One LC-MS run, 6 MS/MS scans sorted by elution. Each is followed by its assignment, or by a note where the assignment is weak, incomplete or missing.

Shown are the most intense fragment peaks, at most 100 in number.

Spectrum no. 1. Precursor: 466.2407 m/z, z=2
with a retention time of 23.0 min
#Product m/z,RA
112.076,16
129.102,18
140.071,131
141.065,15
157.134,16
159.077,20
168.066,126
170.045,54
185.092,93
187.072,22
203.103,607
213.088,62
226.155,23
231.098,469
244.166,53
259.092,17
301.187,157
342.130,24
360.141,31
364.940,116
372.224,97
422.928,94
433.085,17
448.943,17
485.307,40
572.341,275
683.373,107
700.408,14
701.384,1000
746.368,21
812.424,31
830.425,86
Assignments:
y2 244.166
y3 301.187
y4 372.224
y5 485.307
y6 572.341
y7 701.384
y8 830.425
b2 231.098
b3 360.141
y1-H2O 129.102
y2-H2O 226.155
y7-H2O 683.373
b2-H2O 213.088
b3-H2O 342.130
a2 203.103
int(EQ(+0.98)) 259.092
Peptide call: TEQ(+0.98)SLAGPK
Estimated confidence: high, 99%
Explained intensity: 79%

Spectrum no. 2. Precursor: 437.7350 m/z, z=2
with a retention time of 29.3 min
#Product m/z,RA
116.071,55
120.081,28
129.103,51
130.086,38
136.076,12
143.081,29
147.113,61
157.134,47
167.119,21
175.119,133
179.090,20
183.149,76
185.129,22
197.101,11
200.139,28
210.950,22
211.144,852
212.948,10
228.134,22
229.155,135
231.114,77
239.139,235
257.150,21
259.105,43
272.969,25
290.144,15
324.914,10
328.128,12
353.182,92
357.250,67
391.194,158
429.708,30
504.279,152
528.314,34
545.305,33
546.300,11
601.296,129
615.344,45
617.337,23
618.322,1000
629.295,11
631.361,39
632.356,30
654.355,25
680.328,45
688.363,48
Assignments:
y1 175.119
y2 290.144
y3 391.194
y4 504.279
y5 618.322
b2 257.150
y5-NH3 601.296
b2-H2O 239.139
b3-H2O 353.182
a1 116.071
a2 229.155
int(IN-CO) 200.139
int(IN) 228.134
Peptide call: (+42.01)-TINLTDR
Estimated confidence: high, 99%
Explained intensity: 53%

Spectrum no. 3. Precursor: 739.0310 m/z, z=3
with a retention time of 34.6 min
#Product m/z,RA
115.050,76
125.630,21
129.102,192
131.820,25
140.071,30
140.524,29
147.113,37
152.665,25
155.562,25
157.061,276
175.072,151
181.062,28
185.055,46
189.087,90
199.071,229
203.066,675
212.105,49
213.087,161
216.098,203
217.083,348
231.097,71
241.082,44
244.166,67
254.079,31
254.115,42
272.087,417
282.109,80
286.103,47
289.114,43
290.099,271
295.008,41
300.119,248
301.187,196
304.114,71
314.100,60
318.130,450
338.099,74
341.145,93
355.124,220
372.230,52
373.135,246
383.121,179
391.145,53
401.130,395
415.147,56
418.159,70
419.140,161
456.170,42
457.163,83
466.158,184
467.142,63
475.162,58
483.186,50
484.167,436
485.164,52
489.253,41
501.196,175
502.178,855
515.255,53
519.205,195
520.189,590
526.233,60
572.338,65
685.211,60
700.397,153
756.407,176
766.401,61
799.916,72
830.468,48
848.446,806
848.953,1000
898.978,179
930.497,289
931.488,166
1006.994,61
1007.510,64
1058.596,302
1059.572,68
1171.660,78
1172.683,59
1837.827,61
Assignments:
y1 147.113
y2 244.166
y3 301.187
y4 372.230
y6 572.338
y7 700.397
y9 930.497
y10 1058.596
y11 1171.660
y14++ 756.407
y15++ 799.916
y16++ 848.446
y17++ 898.978
y19++ 1006.994
b2 203.066
b3 290.099
b4 419.140
b5 520.189
y1-H2O 129.102
b2-H2O 185.055
b3-H2O 272.087
b4-H2O 401.130
b5-H2O 502.178
a2 175.072
a4 391.145
int(SQ(+0.98)-CO) 189.087
int(SQ(+0.98)-H2O) 199.071
int(PN) 212.105
int(Q(+0.98)T-H2O) 213.087
int(QS) 216.098
int(SQ(+0.98)) 217.083
int(Q(+0.98)T) 231.097
int(SQ(+0.98)T-H2O) 300.119
int(SQ(+0.98)T) 318.130
int(PNE) 341.145
y16++ isotope 848.953
Peptide call: SDSQ(+0.98)TPSPNEIKTEQSLAGPK
Estimated confidence: medium, 80%
Other possibilities: SDSQTPSPNEIKTEQSLAGPK selected as M+1 (very low, 15%)
The extra dalton could be deamidation or an isotope peak.

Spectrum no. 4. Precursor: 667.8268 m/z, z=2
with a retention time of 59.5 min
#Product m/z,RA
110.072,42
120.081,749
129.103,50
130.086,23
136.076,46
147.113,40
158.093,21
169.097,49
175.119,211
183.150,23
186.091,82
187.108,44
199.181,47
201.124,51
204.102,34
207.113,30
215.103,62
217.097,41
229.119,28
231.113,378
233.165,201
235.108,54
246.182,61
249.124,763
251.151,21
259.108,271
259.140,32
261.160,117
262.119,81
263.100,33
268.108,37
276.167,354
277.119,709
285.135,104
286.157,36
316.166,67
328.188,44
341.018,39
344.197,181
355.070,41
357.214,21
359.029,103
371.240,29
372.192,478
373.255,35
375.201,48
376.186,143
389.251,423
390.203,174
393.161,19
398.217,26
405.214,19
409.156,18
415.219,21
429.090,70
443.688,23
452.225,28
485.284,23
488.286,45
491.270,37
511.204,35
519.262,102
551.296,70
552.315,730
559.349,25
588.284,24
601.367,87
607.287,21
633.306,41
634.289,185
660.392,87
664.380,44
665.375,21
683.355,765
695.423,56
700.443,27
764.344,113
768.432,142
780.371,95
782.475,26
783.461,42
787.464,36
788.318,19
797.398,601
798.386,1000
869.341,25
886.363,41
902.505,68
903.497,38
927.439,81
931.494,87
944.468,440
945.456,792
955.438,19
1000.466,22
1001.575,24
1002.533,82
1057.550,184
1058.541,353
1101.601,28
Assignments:
y1 175.119
y2 276.167
y3 389.251
y4 552.315
y5 683.355
y6 798.386
y7 945.456
y8 1058.541
b2 277.119
b3 390.203
y1-NH3 158.093
y2-NH3 259.140
y3-H2O 371.240
y6-H2O 780.371
y7-H2O 927.439
b2-H2O 259.108
b3-H2O 372.192
b4-H2O 519.262
b5-H2O 634.289
a2 249.124
int(FL-CO) 233.165
int(FL) 261.160
int(LFN(+0.98)) 376.186
imm. F 120.081
imm. Y 136.076
Peptide call: EFLFN(+0.98)MYLTR
Estimated confidence: low, 60%
Other possibilities: EFLFNMYLTR selected as M+1 (low, 40%)
The extra dalton could be deamidation or an isotope peak.

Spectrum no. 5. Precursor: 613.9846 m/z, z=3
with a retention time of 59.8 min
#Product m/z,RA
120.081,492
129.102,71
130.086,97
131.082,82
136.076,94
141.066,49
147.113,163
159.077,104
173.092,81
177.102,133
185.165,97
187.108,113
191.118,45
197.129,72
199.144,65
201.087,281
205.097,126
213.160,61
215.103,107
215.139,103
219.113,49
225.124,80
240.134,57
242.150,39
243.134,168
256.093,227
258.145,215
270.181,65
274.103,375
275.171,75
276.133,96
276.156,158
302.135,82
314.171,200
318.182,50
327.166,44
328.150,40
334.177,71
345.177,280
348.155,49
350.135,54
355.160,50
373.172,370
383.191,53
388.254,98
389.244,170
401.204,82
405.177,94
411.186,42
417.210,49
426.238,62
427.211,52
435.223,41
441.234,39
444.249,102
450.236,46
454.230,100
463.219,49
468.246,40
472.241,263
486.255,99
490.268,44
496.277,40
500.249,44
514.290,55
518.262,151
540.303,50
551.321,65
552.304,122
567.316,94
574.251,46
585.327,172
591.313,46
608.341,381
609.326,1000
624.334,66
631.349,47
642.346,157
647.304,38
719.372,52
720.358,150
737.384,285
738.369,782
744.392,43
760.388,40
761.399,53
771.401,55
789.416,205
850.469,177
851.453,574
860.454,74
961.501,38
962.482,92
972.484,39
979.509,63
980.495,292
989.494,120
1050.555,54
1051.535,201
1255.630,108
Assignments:
y1 147.113
y2 276.156
y3 389.244
y4 552.304
y5 609.326
y6 738.369
y7 851.453
y8 980.495
y9 1051.535
y11 1255.630
b2 159.077
b3 274.103
b4 373.172
b5 472.241
b6 585.327
b7 642.346
b8 789.416
b9 860.454
b10 989.494
y1-H2O 129.102
y1-NH3 130.086
y2-H2O 258.145
y6-H2O 720.358
y8-H2O 962.482
b2-H2O 141.066
b3-H2O 256.093
b4-H2O 355.160
b5-H2O 454.230
b6-H2O 567.316
b7-H2O 624.334
b8-H2O 771.401
a2 131.082
a4 345.177
a5 444.249
a10 961.501
int(AE-CO) 173.092
int(GF-CO) 177.102
int(VL-CO) 185.165
int(DV-CO) 187.108
int(FA-CO) 191.118
int(VV) 199.144
int(AE) 201.087
int(GF) 205.097
int(VL) 213.160
int(DV) 215.103
int(EL-CO) 215.139
int(FA) 219.113
int(EL-H2O) 225.124
int(EL) 243.134
int(VLG) 270.181
int(GFA) 276.133
int(SDV) 302.135
int(DVV) 314.171
int(LGF) 318.182
int(GYL) 334.177
int(FAE) 348.155
int(EGY) 350.135
int(SDVV) 401.204
int(GFAE) 405.177
int(LEGY) 463.219
imm. F 120.081
imm. Y 136.076
Peptide call: ASDVVLGFAELEGYLQ(+0.98)K
Estimated confidence: high, 99%
Explained intensity: 79%

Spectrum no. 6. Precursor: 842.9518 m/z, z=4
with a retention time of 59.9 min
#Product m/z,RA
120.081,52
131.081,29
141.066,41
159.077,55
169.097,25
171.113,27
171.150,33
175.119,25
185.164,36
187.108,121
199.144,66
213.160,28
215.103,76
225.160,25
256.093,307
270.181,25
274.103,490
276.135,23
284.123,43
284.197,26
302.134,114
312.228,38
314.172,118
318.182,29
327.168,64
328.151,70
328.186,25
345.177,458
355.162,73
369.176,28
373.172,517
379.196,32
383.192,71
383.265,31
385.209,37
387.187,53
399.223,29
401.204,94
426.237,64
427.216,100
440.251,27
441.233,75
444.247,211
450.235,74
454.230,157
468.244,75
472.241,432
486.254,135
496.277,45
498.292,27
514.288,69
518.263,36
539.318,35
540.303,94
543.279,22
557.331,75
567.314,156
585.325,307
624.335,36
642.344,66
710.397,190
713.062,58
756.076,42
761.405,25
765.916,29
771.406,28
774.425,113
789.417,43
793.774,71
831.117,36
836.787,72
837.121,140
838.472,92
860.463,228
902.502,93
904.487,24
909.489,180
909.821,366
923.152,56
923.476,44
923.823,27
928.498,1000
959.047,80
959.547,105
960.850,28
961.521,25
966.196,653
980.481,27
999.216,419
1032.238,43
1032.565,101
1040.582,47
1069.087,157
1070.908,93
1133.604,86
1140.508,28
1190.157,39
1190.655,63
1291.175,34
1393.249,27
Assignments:
y1 175.119
y13++ 710.397
y14++ 774.425
y15++ 838.472
y16++ 902.502
y17++ 959.047
y18++ 1040.582
y19++ 1069.087
y19+++ 713.062
y20++ 1133.604
y20+++ 756.076
y21++ 1190.157
y21+++ 793.774
y22+++ 836.787
y24+++ 909.489
y25+++ 928.498
y26+++ 966.196
y27+++ 999.216
y28+++ 1032.238
b2 159.077
b3 274.103
b4 373.172
b5 472.241
b6 585.325
b7 642.344
b8 789.417
b9 860.463
y6-NH3++ 328.186
y10-NH3++ 498.292
y14-NH3++ 765.916
b2-H2O 141.066
b3-H2O 256.093
b4-H2O 355.162
b5-H2O 454.230
b6-H2O 567.314
b7-H2O 624.335
b8-H2O 771.406
a2 131.081
a4 345.177
a5 444.247
a6 557.331
int(LG) 171.113
int(VV-CO) 171.150
int(VL-CO) 185.164
int(DV-CO) 187.108
int(VV) 199.144
int(VL) 213.160
int(DV) 215.103
int(VLG) 270.181
int(GFA) 276.135
int(SDV-H2O) 284.123
int(AVI) 284.197
int(SDV) 302.134
int(VVL) 312.228
int(DVV) 314.172
int(LGF) 318.182
int(SDVV) 401.204
imm. F 120.081
y22+++ isotope 837.121
y24+++ isotope 909.821
y17++ isotope 959.547
y28+++ isotope 1032.565
y21++ isotope 1190.655
Peptide call: ASDVVLGFAELEGYLQKQPYFGAVIGRVANR selected as M+1
Estimated confidence: fairly high, 90%
Explained intensity: 83%

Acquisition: Source organism: Homo sapiens. Proteins were subjected to digestion with trypsin. Fragmented using HCD.